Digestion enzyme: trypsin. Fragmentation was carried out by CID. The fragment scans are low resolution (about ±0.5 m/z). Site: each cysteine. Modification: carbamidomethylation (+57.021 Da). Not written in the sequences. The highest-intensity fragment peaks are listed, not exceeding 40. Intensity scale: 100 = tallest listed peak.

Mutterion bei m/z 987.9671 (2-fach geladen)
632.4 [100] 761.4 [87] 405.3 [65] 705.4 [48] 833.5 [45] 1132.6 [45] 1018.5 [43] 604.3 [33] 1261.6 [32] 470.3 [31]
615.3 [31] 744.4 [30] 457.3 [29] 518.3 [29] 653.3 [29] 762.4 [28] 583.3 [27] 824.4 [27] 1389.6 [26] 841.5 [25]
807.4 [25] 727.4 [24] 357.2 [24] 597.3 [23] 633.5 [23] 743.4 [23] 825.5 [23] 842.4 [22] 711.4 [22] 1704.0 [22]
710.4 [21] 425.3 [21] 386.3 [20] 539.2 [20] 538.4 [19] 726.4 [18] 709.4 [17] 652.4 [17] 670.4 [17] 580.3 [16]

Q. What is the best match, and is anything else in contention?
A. LNETQQENGQQTFANPR (prob. 0.99)

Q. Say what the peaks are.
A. 357.2 b3 | 386.3 y3 | 457.3 y4 | 604.3 y5 | 705.4 y6 | 833.5 y7 | 1018.5 y9 | 1132.6 y10 | 1261.6 y11 | 1389.6 y12

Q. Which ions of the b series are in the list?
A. b3.

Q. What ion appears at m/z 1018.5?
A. The peak at m/z 1018.5 belongs to y9, i.e. the last 9 residues (GQQTFANPR), charge 1+.

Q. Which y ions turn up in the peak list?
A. y3, y4, y5, y6, y7, y9, y10, y11 and y12.